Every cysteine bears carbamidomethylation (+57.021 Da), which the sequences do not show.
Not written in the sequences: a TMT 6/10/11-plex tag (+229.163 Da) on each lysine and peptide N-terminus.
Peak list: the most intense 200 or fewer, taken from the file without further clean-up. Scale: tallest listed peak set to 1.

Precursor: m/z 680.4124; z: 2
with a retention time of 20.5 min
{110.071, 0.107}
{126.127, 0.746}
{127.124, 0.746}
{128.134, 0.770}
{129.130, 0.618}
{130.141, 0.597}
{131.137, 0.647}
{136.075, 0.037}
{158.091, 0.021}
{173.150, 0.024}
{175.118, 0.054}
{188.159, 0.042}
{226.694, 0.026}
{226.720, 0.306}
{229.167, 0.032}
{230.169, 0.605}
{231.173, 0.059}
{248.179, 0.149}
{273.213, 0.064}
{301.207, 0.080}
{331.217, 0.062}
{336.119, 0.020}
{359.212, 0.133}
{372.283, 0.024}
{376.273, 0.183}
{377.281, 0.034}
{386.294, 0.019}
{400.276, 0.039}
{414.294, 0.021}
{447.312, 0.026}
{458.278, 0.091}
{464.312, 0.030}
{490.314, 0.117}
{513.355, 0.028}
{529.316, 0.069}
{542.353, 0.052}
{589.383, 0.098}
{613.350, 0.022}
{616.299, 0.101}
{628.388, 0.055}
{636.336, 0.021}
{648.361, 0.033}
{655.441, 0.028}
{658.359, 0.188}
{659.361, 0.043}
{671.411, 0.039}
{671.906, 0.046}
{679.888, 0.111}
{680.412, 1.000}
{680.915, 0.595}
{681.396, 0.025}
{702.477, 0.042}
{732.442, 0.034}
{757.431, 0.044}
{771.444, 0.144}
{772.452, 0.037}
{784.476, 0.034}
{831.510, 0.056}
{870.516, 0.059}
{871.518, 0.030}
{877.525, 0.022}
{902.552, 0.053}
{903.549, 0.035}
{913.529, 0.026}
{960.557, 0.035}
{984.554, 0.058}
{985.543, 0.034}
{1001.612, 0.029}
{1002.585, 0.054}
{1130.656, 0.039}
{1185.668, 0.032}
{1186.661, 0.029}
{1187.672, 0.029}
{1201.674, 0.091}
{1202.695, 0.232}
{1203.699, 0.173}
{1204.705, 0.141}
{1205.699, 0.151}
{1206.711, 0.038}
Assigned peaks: 376.27 [y(1) +K], 490.31 [y(2) +N], 589.38 [y(3) +V], 702.48 [y(4) +I], 831.51 [y(5) +E], 902.55 [y(6) +A], 1001.61 [y(7) +V], 359.21 [b(1) +E], 458.28 [b(2) +V], 529.32 [b(3) +A], 658.36 [b(4) +E], 771.44 [b(5) +I], 870.52 [b(6) +V], 984.55 [b(7) +N], 331.22 [a(1)], 671.41 [parent-H2O 2+], 671.91 [parent-NH3 2+], 680.41 [parent 2+], 230.17 [tag ion], 126.13 [reporter], 127.12 [reporter], 128.13 [reporter], 129.13 [reporter], 130.14 [reporter], 131.14 [reporter], 231.17 [tag ion M+1], 377.28 [y(1) M+1], 659.36 [b(4) M+1], 680.92 [parent 2+ M+1], 772.45 [b(5) M+1], 871.52 [b(6) M+1], 903.55 [y(6) M+1], 985.54 [b(7) M+1]
Interpretation: EVAEIVNK
Est. probability: 0.99
Elemental formula: C55[13C]8H108N12[15N]2O18
Calculated monoisotopic mass: 1358.8175 Da
Intensity explained: 74%
Order not shown by the fragments: none

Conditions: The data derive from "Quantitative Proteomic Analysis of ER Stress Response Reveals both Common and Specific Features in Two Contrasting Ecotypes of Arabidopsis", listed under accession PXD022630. Material from Arabidopsis thaliana was analysed. Sample conditions: material: whole seedlings. Digestion of the proteins employed trypsin. Instrument used: Q Exactive. Fragmentation used: HCD.